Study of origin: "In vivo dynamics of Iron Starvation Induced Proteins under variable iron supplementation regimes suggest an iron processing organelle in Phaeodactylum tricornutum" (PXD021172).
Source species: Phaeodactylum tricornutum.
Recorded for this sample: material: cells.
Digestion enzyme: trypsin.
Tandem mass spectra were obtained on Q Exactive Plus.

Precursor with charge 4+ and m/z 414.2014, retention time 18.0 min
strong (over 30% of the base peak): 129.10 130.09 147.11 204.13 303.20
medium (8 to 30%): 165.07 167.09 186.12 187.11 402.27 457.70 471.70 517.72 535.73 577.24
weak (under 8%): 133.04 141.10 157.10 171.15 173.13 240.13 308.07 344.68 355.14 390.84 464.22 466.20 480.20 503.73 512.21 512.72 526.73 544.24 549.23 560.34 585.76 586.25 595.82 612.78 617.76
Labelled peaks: 129.10 = y1-H2O; 130.09 = y1-NH3; 133.04 = immonium C(cam); 147.11 = y1; 157.10 = internal-GV; 186.12 = y2-H2O; 187.11 = y2-NH3; 204.13 = y2; 303.20 = y3; 308.07 = b2; 402.27 = y4; 512.21 = b8^2; 560.34 = y6; 595.82 = y11^2; 617.76 = b11-H2O^2
Best candidate: M[+15.9949]C[+57.0215]GVDHIH[+57.0215]AGTVVGK [30%]; else M[+15.9949]C[+57.0215]GVDH[+57.0215]IHAGTVVGK [25%]; else M[+15.9949]C[+57.0215]GVD[+57.0215]HIHAGTVVGK [10%]; else [+57.0215]-M[+15.9949]C[+57.0215]GVDHIHAGTVVGK [5%]; else something else [30%]
Localization is not certain.